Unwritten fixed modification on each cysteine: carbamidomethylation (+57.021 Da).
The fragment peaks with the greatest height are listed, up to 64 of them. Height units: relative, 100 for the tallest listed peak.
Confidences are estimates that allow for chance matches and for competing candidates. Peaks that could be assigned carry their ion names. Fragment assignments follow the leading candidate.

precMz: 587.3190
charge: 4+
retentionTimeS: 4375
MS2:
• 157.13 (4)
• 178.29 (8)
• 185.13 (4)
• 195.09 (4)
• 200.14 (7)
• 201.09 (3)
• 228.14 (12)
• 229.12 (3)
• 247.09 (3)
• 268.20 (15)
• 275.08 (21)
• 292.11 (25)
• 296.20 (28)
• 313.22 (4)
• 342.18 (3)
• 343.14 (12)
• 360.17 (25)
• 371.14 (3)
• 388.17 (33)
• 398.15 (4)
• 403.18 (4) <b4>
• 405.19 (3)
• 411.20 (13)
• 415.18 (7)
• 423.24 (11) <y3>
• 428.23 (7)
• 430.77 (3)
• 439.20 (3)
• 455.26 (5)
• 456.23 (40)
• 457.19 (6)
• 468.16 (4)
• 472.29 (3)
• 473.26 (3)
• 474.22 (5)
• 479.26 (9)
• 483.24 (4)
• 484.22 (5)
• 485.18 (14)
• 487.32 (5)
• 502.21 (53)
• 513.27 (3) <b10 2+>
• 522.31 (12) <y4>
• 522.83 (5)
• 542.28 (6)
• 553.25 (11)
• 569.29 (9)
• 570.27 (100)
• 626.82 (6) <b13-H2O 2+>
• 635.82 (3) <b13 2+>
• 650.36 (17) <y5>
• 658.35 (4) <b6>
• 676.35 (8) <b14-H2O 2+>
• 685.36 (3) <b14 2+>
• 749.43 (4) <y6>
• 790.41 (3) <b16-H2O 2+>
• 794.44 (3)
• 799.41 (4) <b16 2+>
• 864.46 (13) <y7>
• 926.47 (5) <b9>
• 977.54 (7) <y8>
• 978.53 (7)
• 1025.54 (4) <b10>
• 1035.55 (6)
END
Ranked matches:
  DSSLRVPNGVSGTVIDVQVFTR	secure, 99%
Mods: none; Elemental formula: C101H168N30O34; Calculated mass: 2345.2339 Da; Mass error: +5.5 ppm; Explained intensity: 17%; Backbone bonds with an ion: 11 of 21; Taxon: Escherichia coli; Measured neutral mass: 2345.247 Da; Stretches of unproven order: D1-L4, R5-V6, P7-G9, S11-T13, F20-R22

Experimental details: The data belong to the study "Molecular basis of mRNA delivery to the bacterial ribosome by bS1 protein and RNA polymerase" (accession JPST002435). Organism: Escherichia coli. Protease used: trypsin. MS instrument: Orbitrap Fusion Lumos | fragmentation: HCD.